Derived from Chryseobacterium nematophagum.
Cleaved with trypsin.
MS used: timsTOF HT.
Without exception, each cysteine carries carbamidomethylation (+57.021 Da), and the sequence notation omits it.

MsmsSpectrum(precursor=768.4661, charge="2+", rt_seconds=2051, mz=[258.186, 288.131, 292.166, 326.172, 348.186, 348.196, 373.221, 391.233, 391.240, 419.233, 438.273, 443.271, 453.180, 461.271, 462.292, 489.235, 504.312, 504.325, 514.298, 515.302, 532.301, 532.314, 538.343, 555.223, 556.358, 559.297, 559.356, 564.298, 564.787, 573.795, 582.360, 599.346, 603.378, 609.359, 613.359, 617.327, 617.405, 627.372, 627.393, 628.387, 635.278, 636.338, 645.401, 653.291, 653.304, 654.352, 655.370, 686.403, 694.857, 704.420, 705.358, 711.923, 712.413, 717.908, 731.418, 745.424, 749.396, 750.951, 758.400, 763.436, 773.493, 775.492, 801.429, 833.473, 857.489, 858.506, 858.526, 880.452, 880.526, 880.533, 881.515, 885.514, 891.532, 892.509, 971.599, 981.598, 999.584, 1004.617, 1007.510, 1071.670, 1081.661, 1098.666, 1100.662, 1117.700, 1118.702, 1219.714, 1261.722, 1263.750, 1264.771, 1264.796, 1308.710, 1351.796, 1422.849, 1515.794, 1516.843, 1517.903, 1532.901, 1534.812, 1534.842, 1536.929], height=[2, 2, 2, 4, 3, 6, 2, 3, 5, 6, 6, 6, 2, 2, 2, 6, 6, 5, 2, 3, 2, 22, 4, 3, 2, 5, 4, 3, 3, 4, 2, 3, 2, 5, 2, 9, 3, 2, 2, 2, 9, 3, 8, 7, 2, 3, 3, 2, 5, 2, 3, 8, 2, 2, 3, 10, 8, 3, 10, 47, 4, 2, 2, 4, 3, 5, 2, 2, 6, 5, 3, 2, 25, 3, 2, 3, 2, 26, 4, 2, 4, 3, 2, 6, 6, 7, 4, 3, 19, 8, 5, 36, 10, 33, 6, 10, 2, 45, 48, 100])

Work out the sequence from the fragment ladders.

With m/z 768.4661 and charge 2+, the precursor has a neutral mass of 1534.918 Da.

y ladder, starting at 19.018 for water plus a proton, read from the C-terminus:
y? 438.273: +419.255 = residues left unassigned
y? 763.436: +325.163 = residues left unassigned
y? 891.532: +128.096 = K
y? 1004.617: +113.085 = L/I
y? 1117.700: +113.083 = L/I
y? 1264.771: +147.071 = F
y? 1351.796: +87.025 = S
y? 1422.849: +71.053 = A
Step from the final y ion to the whole peptide (MH+): 113.08 = L/I

Here is the b series, read from the N-terminus and starting from a proton (1.007):
b? 419.233: +418.226 = residues left unassigned
b? 532.314: +113.081 = L/I
b? 645.401: +113.087 = L/I
b? 773.493: +128.092 = K
b? 999.584: +226.091 = a gap that may be E + P (this step gives no order)
b? 1098.666: +99.082 = V
b? 1261.722: +163.056 = Y
Spacing between the final b ion and MH+ minus water: 256.19 = perhaps K + K

Putting the steps together: LASFLLK<226.091>VY<256.19>. This is not a full sequence. L stands for leucine or isoleucine, which have the same mass.

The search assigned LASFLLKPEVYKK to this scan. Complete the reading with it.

226.091 = PE (calculated 226.095)
256.19 = KK (calculated 256.190)
The peptide's calculated mass is 1534.912 Da.

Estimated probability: 99%
Ion assignments: internal PEV = 326.172, y6-H2O^2 = 373.221, a4 = 391.233, b4 = 419.233, y3 = 438.273, internal PEVY = 489.235, b5-H2O = 514.298, b5 = 532.314, y9^2 = 559.356, internal PEVYK = 617.327, a6 = 617.405, b6-H2O = 627.393, b6 = 645.401, b12-H2O^2 = 686.403, y12^2 = 711.923, y6-H2O = 745.424, y6 = 763.436, b7 = 773.493, y7 = 891.532, a9 = 971.599, b9 = 999.584, y8 = 1004.617, b10 = 1098.666, y9-NH3 = 1100.662, y9 = 1117.700, y9+i = 1118.702, b11 = 1261.722, y10 = 1264.771, y11 = 1351.796, y12 = 1422.849